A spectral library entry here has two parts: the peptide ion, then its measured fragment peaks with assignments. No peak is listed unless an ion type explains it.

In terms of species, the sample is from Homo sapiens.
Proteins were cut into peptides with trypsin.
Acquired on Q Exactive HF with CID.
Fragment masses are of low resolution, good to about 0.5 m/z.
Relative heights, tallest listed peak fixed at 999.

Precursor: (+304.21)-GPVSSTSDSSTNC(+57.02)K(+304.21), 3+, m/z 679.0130
picco 363.2 int. 103 y3^2
picco 413.8 int. 105 y4^2
picco 451.3 int. 999 y1
picco 452.4 int. 152 y1+i
picco 518.3 int. 112 b8^2
picco 558.3 int. 274 b3 or y7^2
picco 561.8 int. 501 b9^2
picco 596.4 int. 425 b10-H2O^2
picco 611.3 int. 789 y2
picco 612.3 int. 150 y2+i
picco 647.0 int. 651 b11-H2O^2
picco 704.1 int. 170 b12-H2O^2
picco 708.4 int. 121 y3-NH3
picco 712.9 int. 99 b12^2
picco 725.4 int. 430 y3
picco 726.3 int. 105 y3+i
picco 792.8 int. 586 b13^2
picco 826.4 int. 195 y4
picco 833.5 int. 154 b6
picco 913.4 int. 166 y5
picco 1035.5 int. 175 b8
picco 1122.5 int. 140 b9
Assignment confidence: very high, 99%

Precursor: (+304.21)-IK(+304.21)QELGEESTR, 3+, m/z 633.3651
picco 363.2 int. 345 y3
picco 418.3 int. 343 b1
picco 492.2 int. 501 y4
picco 554.5 int. 933 b4^2
picco 611.0 int. 629 b5^2
picco 621.3 int. 227 y5
picco 678.3 int. 286 y6
picco 704.0 int. 999 b7^2
picco 741.1 int. 778 y10^2
picco 768.4 int. 574 b8^2
picco 791.4 int. 543 y7
picco 792.4 int. 207 y7+i
picco 812.1 int. 273 b9^2
picco 862.7 int. 626 b10^2
picco 920.4 int. 141 y8
picco 1048.5 int. 142 y9
Assignment confidence: very high, 99%